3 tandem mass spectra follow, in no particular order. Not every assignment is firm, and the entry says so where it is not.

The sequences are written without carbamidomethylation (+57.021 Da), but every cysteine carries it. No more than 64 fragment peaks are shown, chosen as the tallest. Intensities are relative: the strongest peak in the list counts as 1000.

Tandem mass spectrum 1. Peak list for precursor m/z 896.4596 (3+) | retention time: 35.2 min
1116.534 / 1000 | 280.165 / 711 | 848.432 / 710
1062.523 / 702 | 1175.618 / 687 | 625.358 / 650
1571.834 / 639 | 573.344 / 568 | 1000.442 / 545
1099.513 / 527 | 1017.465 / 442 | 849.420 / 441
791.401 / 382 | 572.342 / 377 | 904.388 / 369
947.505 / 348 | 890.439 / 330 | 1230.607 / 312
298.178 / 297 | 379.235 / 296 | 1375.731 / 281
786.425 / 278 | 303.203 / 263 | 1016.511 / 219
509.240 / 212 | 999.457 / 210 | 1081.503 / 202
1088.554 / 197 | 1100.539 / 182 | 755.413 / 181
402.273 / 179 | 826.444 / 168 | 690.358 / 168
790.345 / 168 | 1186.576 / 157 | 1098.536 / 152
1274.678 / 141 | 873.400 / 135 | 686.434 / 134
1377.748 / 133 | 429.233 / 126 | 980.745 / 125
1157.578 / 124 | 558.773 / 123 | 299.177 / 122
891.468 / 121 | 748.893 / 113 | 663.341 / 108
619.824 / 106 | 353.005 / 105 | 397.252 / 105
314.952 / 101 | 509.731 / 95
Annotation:
mz,ion
280.165,int PVT-H2O
298.178,int PVT
303.203,y3
402.273,y4
429.233,int TVID
625.358,int PVTVID
690.358,y6
786.425,y15^2+
790.345,b7
791.401,y7
848.432,y8
904.388,b8
947.505,y9
999.457,b9-H2O
1000.442,b9-NH3
1017.465,b9
1062.523,y10
1098.536,b10-H2O
1099.513,b10-NH3
1116.534,b10
1157.578,y11-H2O
1175.618,y11
1230.607,y23^2+
1274.678,y12
1375.731,y13
1571.834,y15
Sequences that fit: {"QVFNDEGNLVPVTVIDVGTCQVVGK": "99%"}
Matched intensity: 67%
Backbone bonds with an ion: 15 of 24
Taxon: Myxococcus xanthus

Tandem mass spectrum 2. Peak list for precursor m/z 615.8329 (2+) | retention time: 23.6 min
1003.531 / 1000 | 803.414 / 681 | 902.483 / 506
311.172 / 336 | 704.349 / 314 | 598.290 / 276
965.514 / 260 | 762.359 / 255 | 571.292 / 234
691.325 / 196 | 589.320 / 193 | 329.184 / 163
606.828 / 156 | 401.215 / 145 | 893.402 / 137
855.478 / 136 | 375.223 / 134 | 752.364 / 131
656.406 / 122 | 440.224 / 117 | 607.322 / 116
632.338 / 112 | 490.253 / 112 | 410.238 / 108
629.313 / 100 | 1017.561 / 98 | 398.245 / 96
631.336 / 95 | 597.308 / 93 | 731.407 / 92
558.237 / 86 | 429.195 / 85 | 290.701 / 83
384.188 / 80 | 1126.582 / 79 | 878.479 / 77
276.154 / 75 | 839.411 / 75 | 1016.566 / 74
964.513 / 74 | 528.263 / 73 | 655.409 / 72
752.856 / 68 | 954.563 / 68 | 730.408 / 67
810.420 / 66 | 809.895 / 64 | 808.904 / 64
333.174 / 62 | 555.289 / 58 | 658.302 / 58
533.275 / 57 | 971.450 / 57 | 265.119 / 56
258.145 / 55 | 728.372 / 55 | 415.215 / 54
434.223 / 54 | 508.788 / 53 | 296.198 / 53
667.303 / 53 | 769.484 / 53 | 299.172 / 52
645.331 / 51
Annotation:
mz,ion
258.145,y2-H2O
276.154,y2
311.172,b3-H2O
329.184,b3
375.223,y3
410.238,b4-H2O
429.195,int VDVD
490.253,y4
589.320,y5
606.828,precursor-H2O^2+
607.322,precursor-NH3^2+
704.349,y6
803.414,y7
839.411,b8-NH3
902.483,y8
1003.531,y9
Sequences that fit: {"NLTVVDVDVEK": "99%"}
Matched intensity: 47%
Backbone bonds with an ion: 8 of 10
Taxon: Myxococcus xanthus

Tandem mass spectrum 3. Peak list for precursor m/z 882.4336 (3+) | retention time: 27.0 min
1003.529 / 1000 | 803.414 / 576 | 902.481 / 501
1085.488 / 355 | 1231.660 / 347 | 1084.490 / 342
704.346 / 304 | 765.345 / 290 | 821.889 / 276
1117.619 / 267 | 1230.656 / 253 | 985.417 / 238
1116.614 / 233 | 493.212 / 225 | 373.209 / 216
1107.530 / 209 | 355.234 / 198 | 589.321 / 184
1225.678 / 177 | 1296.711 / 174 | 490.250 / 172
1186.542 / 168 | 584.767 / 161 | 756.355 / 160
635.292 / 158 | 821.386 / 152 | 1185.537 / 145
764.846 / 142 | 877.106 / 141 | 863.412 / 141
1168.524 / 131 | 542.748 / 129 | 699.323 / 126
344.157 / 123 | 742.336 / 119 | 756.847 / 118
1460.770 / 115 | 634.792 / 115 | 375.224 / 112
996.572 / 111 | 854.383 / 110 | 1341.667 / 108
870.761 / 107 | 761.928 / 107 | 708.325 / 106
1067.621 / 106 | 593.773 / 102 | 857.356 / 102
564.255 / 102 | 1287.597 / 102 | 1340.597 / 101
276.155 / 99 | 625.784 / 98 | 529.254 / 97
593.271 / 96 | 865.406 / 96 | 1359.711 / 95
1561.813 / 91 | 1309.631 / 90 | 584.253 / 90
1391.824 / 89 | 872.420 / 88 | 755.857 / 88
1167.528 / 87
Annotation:
mz,ion
276.155,y2
375.224,y3
490.250,y4
493.212,b9^2+
542.748,b10^2+
584.767,b11-NH3^2+
589.321,y5
593.271,b11^2+
593.773,b11^2+ isotope
634.792,b12-H2O^2+
635.292,b12-NH3^2+
699.323,b13-H2O^2+
704.346,y6
708.325,b13^2+
742.336,b7
765.345,b14^2+
803.414,y7
821.889,b15^2+
857.356,b8
863.412,b16-H2O^2+
902.481,y8
985.417,b9
1003.529,y9
1084.490,b10
1085.488,b10 isotope
1116.614,y10
1117.619,y10 isotope
1167.528,b11-H2O
1168.524,b11-NH3
1185.537,b11
1186.542,b11 isotope
1230.656,y11
1231.660,y11 isotope
1359.711,y12
1460.770,y13
1561.813,y14
Sequences that fit: {"MPGHYGVDQVTTQ(deam)NLTVVDVDVEK": "40%", "MPGHYGVDQVTTQN(deam)LTVVDVDVEK": "35%", "MPGHYGVDQVTTQNLTVVDVDVEK isolated at M+1": "20%"}
Taxon: Myxococcus xanthus

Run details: The sample was sourced from Myxococcus xanthus DK 1622. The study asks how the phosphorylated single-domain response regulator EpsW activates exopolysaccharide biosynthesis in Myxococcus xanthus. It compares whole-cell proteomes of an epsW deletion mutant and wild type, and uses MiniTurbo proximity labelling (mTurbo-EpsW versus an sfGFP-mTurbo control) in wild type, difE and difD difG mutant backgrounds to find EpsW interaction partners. The protein sample was treated with trypsin for digestion. The instrument in this experiment was Orbitrap Exploris 480; ions were fragmented by HCD.